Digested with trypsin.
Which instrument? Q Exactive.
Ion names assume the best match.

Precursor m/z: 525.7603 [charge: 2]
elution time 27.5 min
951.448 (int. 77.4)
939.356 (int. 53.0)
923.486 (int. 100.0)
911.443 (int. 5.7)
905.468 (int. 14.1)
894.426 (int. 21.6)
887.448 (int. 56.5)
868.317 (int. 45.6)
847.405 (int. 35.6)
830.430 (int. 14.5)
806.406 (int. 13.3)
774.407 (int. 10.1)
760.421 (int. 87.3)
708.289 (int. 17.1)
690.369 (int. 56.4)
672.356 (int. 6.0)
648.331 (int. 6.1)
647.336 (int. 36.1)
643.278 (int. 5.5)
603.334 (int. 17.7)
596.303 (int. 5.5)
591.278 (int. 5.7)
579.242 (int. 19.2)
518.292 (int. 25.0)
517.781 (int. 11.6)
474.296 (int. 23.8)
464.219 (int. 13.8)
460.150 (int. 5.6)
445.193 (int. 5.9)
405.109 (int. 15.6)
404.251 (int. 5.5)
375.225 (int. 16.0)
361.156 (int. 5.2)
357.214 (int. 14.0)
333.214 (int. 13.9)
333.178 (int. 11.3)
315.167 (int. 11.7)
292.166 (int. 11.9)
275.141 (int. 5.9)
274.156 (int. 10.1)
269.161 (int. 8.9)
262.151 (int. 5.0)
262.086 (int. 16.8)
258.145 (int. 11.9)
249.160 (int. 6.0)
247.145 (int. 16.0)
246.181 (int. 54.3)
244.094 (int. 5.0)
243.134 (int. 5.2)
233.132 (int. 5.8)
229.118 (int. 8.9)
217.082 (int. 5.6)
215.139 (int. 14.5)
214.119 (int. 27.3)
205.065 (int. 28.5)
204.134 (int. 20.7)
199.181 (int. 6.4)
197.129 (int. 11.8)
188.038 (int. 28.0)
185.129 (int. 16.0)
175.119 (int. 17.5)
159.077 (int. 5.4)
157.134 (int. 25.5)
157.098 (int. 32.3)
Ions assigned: {"246.181": "y2 +VK", "375.225": "y3 +E", "474.296": "y4 +V", "603.334": "y5 +E", "690.369": "y6 +S", "894.426": "y8 +GM(ox)", "951.448": "y9 +G", "157.098": "b2 +VG", "214.119": "b3 +G", "361.156": "b4 +M(ox)", "357.214": "y3-H2O", "672.356": "y6-H2O", "830.430": "y8-CH4SO", "887.448": "y9-CH4SO", "262.086": "int(GGM(ox))", "445.193": "int(SEVE)"}
Candidate peptides:
1) VGGM(ox)SEVEVK (99%)
Mods: oxidation on M4
Elemental formula: C43H75N11O17S
Calculated monoisotopic mass: 1049.5063 Da
Precursor error: -0.3 ppm
Backbone bonds with an ion: 8 of 9
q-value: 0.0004